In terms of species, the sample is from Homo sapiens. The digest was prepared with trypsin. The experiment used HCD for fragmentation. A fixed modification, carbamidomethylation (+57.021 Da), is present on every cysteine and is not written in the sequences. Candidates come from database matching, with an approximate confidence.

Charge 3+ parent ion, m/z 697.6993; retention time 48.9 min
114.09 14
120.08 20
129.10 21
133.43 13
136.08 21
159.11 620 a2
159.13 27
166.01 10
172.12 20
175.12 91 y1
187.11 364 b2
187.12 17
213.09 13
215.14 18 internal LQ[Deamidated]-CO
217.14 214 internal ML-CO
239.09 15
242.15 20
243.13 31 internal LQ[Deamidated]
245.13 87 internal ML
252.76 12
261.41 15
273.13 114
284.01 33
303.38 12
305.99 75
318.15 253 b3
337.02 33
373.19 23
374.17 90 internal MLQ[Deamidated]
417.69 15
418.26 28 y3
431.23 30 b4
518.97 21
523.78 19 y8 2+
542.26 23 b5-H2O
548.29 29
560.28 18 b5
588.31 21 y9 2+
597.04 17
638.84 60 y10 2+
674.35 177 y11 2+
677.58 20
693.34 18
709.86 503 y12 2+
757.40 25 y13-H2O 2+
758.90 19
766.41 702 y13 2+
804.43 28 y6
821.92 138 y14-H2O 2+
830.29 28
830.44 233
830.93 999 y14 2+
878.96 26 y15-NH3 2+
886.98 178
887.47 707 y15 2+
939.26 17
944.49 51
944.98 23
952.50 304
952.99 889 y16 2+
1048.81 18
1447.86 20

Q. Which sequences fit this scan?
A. SVMLQ[Deamidated]IAATELEKEESRR
Conf.: 0.98